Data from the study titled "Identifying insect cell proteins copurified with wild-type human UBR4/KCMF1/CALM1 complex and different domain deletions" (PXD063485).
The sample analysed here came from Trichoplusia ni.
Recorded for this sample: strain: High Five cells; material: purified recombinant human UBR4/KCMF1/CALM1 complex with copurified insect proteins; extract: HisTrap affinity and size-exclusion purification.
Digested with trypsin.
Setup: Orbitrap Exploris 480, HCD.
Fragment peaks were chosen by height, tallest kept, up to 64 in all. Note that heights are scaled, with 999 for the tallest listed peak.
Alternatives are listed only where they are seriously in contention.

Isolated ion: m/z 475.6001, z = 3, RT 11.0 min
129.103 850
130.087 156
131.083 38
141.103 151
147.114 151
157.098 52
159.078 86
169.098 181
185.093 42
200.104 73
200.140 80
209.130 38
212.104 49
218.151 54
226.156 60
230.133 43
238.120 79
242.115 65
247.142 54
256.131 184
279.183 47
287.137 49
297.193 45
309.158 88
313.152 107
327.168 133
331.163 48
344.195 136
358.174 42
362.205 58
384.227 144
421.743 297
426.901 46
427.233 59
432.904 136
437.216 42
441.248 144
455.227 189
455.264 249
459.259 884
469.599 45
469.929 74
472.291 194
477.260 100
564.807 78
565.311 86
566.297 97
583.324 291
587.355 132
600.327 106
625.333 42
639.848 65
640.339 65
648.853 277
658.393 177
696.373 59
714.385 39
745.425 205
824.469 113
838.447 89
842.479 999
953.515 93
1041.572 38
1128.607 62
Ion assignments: 842.479: y9+; 459.259: y5+; 129.103: y1-H2O+; 421.743: y9++; 583.324: b6+; 648.853: y14++; 455.264: b5+; 745.425: y8+; 455.227: internal PASAQ; 256.131: internal PAS; 169.098: internal PA; 658.393: y7+; 130.087: y1-NH3+; 141.103: internal PA-CO; 147.114: y1+; 441.248: y5-H2O+; 384.227: b4+; 344.195: y4-H2O+; 432.904: y14+++; 327.168: internal PASA; 587.355: y6+; 824.469: y9-H2O+; 313.152: internal QPS; 600.327: y13++; 477.260: y10-NH3++; 566.297: b6-NH3+; 953.515: y10-NH3+; 838.447: b9+; 565.311: b6-H2O+; 159.078: internal AS; 200.140: y2-H2O+; 238.120: internal PAS-H2O; 564.807: y12++; 469.929: prec-NH3+++; 200.104: internal AQ; 640.339: y14-NH3++; 242.115: internal PGS; 639.848: b14++; 1128.607: y12+; 226.156: b2+; 362.205: y4+; 218.151: y2+; 157.098: internal PS-CO; 287.137: internal SAQ; 279.183: b3-H2O+; 469.599: prec-H2O+++; 297.193: b3+; 230.133: y5++; 358.174: internal ASAQ; 185.093: internal PS; 131.083: internal AS-CO; 1041.572: y11+; 209.130: b2-NH3+
Assignment: KPASAQPSAKPGSAK
How sure: 0.99
Modified residues: none
Explained intensity: 92%
Species: Trichoplusia ni
Observed mass: 1423.778 Da
Residues whose order the peaks leave open: G12-S13